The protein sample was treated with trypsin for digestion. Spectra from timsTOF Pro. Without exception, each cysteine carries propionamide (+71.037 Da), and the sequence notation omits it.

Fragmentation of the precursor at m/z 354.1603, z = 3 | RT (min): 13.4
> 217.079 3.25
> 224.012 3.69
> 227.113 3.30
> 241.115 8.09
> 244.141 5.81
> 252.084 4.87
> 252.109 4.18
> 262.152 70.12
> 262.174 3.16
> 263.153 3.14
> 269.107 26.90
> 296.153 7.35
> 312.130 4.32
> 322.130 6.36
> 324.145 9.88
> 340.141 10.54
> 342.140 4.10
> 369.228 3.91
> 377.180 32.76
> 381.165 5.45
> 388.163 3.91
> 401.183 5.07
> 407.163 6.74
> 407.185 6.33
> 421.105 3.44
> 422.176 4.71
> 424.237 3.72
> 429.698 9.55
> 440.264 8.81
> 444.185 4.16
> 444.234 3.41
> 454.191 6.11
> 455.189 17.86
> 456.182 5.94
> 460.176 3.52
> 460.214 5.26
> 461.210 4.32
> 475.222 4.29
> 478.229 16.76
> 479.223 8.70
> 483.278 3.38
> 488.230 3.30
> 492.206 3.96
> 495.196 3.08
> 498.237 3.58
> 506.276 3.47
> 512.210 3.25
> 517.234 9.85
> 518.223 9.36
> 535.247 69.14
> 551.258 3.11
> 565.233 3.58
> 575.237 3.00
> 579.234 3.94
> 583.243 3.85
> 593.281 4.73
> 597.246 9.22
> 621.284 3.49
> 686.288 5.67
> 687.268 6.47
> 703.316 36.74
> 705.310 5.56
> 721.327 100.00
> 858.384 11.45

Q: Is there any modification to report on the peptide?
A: No, nothing to report.

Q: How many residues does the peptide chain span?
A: Length: 9 residues.

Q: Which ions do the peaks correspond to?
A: 262.152 (y2 +SR), 377.180 (y3 +D), 478.229 (y4 +T), 535.247 (y5 +G), 721.327 (y6 +W), 241.115 (y6³⁺), 858.384 (y7 +H), 429.698 (y7²⁺), 340.141 (b3 +AMH), 583.243 (b5 +WG), 244.141 (y2-H2O), 460.214 (y4-H2O), 517.234 (y5-H2O), 518.223 (y5-NH3), 703.316 (y6-H2O), 322.130 (b3-H2O), 565.233 (b5-H2O), 269.107 (internal-MH), 296.153 (internal-HW-CO), 324.145 (internal-HW), 381.165 (internal-HWG), 455.189 (internal-MHW), 512.210 (internal-MHWG)

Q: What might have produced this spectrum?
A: AMHWGTDSR
Confidence: 0.99